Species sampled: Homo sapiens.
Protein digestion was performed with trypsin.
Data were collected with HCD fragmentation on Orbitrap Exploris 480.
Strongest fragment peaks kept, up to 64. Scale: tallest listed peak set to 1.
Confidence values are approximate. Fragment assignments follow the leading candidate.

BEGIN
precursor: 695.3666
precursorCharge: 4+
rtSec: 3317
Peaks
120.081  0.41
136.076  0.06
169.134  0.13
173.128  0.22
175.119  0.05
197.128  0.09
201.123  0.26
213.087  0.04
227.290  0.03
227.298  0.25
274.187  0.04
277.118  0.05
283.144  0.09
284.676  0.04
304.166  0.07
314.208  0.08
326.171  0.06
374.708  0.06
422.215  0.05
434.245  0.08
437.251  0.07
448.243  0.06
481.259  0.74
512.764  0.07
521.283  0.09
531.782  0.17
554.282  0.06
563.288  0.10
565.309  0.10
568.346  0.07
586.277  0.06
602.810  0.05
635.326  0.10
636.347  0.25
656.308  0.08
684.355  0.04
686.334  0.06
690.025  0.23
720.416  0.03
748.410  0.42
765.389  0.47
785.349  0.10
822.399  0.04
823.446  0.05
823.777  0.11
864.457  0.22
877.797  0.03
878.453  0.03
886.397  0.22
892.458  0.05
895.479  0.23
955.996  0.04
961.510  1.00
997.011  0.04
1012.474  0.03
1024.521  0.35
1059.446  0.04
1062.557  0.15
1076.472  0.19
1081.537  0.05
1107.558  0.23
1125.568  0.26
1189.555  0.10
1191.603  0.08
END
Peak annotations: -
Possible identities: none found
Precursor neutral mass: 2777.437 Da